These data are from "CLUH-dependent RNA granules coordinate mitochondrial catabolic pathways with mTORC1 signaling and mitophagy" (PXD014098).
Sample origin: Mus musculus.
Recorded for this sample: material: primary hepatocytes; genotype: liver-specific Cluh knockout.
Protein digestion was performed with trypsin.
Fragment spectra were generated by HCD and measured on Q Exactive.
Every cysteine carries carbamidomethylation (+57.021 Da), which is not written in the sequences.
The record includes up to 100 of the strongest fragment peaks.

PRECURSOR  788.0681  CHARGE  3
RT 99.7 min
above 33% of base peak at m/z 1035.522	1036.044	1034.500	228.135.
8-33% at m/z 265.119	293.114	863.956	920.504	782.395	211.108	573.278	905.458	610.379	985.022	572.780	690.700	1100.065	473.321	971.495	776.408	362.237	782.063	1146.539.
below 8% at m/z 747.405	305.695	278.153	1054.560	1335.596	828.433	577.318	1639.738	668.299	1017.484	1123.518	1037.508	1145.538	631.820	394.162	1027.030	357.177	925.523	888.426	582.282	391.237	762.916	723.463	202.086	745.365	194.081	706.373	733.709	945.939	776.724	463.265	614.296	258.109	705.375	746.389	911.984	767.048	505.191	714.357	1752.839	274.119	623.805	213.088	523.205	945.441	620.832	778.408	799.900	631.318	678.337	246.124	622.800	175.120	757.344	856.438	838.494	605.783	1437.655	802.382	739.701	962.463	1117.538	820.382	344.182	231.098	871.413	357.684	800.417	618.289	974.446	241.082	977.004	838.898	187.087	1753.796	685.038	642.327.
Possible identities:
- YETELAMRQSVESDIHGLRK	99%
Modifications: none
Intensity explained: 37%
Bonds covered: 15 of 19
Source protein: Keratin, type I cytoskeletal 18 (Krt18, P05784)
Species: Mus musculus
Measured neutral mass: 2361.182 Da
Order not shown by the fragments: R8-Q9, G17-K20
Fragment matches:
  213.088 internal-ET-H2O
  231.098 internal-ET
  265.119 a2
  293.114 b2
  305.695 y5^2
  344.182 internal-TEL
  362.237 y6^2
  394.162 b3
  463.265 y8^2
  473.321 y4
  505.191 b4-H2O
  523.205 b4
  577.318 y10^2
  610.379 y5
  620.832 y11^2
  690.700 y18^3
  723.463 y6
  733.709 y19^3
  762.916 y13^2
  782.063 p-H2O^3
  782.395 p-NH3^3
  820.382 b14^2
  828.433 y14^2
  838.494 y7
  863.956 y15^2
  911.984 y16-NH3^2
  920.504 y16^2
  925.523 y8
  945.441 b16^2
  945.939 b16^2+i
  985.022 y17^2
  1027.030 y18-NH3^2
  1054.560 y9
  1100.065 y19^2
  1437.655 b12
  1639.738 b14
  1752.839 b15